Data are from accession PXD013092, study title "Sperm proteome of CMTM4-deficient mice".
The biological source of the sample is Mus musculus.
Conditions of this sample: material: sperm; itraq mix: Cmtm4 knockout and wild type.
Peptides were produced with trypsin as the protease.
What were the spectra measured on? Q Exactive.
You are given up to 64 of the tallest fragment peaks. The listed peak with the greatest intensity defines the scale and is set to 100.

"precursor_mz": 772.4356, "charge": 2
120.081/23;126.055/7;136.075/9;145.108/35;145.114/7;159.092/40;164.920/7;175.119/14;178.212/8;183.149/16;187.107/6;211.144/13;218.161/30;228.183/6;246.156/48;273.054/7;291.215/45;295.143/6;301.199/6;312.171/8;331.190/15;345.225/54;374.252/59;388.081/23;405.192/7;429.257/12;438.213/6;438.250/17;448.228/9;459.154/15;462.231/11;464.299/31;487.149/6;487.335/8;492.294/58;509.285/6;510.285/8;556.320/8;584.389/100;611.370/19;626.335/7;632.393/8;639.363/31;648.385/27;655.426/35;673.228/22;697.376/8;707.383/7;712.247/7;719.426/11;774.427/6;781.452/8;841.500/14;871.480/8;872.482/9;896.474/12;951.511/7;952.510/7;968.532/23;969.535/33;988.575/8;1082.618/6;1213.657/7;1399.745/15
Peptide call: (+144.10)-TVFFWAPIM(+15.99)K(+144.10) (confident, 99%)
Modified residues: an iTRAQ 4-plex tag on the N-terminus, oxidation on M9 and an iTRAQ 4-plex tag on K10
Precursor mass error: +3.5 ppm
Bond coverage: 8 of 9
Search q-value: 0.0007
From protein: Mitochondrial pyruvate carrier 2 (Mpc2, Q9D023)
Taxon: Mus musculus
What each peak is: {"y1": 291.215, "y2": 438.250, "y4": 648.385, "y5": 719.426, "b1": 246.156, "b2": 345.225, "b3": 492.294, "b4": 639.363, "b6": 896.474, "y2-CH4SO": 374.252, "y3-CH4SO": 487.335, "y4-CH4SO": 584.389, "y5-CH4SO": 655.426, "y6-CH4SO": 841.500, "y7-CH4SO": 988.575, "a1": 218.161, "a3": 464.299, "a4": 611.370, "int. FWA": 405.192, "imm. F": 120.081, "imm. W": 159.092, "tag ion": 145.108}